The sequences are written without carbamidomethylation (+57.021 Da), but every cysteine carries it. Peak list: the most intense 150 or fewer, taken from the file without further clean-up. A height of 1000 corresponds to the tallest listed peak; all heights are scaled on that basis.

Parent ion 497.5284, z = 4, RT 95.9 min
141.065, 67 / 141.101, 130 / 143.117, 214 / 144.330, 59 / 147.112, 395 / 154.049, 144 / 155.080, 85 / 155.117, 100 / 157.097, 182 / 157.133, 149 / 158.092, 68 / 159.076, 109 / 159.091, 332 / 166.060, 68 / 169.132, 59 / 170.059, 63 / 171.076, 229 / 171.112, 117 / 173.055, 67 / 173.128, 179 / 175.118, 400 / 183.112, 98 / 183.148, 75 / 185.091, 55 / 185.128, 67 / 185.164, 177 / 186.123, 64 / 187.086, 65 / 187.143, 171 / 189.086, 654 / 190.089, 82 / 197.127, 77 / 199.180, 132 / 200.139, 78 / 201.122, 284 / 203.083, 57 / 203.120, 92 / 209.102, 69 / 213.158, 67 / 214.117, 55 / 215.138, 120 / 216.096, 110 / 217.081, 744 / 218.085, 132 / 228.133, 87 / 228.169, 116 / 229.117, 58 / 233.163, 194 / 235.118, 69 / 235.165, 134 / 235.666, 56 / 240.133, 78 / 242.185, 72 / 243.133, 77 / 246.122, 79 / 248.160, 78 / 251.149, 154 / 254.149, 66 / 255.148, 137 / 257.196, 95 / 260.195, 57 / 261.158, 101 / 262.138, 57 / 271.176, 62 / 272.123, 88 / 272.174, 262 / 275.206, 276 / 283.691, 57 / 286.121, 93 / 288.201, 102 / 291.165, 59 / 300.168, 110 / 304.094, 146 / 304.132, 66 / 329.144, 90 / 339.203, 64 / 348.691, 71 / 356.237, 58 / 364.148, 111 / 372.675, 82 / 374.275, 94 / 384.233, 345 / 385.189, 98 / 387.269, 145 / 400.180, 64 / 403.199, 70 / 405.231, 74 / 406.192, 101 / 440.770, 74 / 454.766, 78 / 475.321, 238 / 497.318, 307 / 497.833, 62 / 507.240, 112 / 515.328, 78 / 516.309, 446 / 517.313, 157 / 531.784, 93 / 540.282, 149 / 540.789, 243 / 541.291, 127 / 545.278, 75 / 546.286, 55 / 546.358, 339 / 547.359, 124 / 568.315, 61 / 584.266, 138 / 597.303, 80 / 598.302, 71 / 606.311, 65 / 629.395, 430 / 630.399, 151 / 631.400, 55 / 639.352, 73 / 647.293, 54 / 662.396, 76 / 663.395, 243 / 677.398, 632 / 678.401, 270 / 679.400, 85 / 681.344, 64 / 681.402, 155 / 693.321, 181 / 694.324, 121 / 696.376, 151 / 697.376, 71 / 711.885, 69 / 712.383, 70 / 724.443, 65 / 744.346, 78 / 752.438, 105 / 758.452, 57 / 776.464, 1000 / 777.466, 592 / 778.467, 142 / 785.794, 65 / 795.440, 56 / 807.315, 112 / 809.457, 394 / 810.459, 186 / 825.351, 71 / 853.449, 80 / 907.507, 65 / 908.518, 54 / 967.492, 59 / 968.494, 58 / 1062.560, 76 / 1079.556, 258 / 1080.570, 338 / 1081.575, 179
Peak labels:
- 147.112: y1
- 275.206: y2
- 374.275: y3
- 475.321: y4
- 546.358: y5
- 677.398: y6
- 339.203: y6(2+)
- 776.464: y7
- 907.507: y8
- 1079.556: y10
- 540.282: y10(2+)
- 228.133: b2
- 384.233: b3
- 681.402: b6
- 752.438: b7
- 809.457: b8
- 405.231: b8(2+)
- 454.766: b9(2+)
- 1080.570: b11
- 540.789: b11(2+)
- 606.311: b12(2+)
- 257.196: y2-H2O
- 758.452: y7-H2O
- 663.395: b6-H2O
- 1062.560: b11-H2O
- 531.784: b11-H2O(2+)
- 597.303: b12-H2O(2+)
- 200.139: a2
- 356.237: a3
- 724.443: a7
- 214.117: int. GVG
- 216.096: int. SAG
- 272.123: int. VGD
- 286.121: int. MAT-H2O
- 304.094: int. GDM
- 304.132: int. MAT
- 329.144: int. GVGD
- 403.199: int. VMAT
- 541.291: b11(2+) M+1
- 547.359: y5 M+1
- 678.401: y6 M+1
- 679.400: y6 M+2
- 777.466: y7 M+1
- 778.467: y7 M+2
- 810.459: b8 M+1
- 908.518: y8 M+1
- 1081.575: b11 M+1
Suggested sequence: LNRLPSAGVGDMVMATVKK (firm)
Chemical formula: C85H151N25O25S2
Intensity explained: 41%
Backbone bonds with an ion: 14 of 18
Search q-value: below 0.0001
Protein: Large ribosomal subunit protein uL14 (RPL23, A0A671UMH9)
Taxon: Sparus aurata
Residues the ladder does not order: L1-N2, L4-S6, G10-D11

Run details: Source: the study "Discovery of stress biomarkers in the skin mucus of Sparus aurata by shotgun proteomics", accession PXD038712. Biological source: Sparus aurata. Experimental condition: material: skin mucus; treatment: hypoxia. Cleavage enzyme: trypsin. The instrument in this experiment was Q Exactive.